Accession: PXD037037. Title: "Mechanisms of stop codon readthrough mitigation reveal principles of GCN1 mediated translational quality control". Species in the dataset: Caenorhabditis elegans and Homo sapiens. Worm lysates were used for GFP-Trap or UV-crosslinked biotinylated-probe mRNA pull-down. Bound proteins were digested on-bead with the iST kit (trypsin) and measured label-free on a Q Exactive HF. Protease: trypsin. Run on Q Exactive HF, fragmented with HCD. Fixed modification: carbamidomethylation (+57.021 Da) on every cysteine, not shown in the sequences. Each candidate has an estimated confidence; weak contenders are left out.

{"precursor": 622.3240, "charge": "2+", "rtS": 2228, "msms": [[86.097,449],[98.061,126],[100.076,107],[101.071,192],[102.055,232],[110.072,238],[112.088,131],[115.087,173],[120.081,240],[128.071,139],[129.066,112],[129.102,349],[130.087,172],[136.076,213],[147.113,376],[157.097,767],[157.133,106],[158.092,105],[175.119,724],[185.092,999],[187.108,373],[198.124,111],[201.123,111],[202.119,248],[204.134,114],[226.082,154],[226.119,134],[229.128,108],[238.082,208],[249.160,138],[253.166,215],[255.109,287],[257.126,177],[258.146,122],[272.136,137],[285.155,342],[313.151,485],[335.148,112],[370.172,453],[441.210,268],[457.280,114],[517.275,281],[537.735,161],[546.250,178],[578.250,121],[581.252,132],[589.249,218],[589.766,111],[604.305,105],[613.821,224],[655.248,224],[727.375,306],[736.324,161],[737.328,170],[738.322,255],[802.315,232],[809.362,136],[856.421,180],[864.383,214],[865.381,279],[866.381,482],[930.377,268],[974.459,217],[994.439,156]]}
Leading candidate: LRDLNDEVNR
Confidence: 0.90
Runners-up: none
Theoretical neutral mass: 1242.6317 Da
Precursor error: +1.4 ppm
Matched intensity: 20%
Organism: Caenorhabditis elegans
Measured neutral mass: 1242.633 Da
Order taken from the database: L1-R2, D3-D6, V8-N9
Fragment matches: y(1)+ 175.119 | y(4)+ 517.275 | y(8)+ 974.459 | b(6)+ 727.375 | b(7)+ 856.421 | y(1)-NH3+ 158.092 | y(2)-NH3+ 272.136 | b(2)-NH3+ 253.166 | immonium L/I 86.097 | immonium E 102.055 | immonium R-NH3 112.088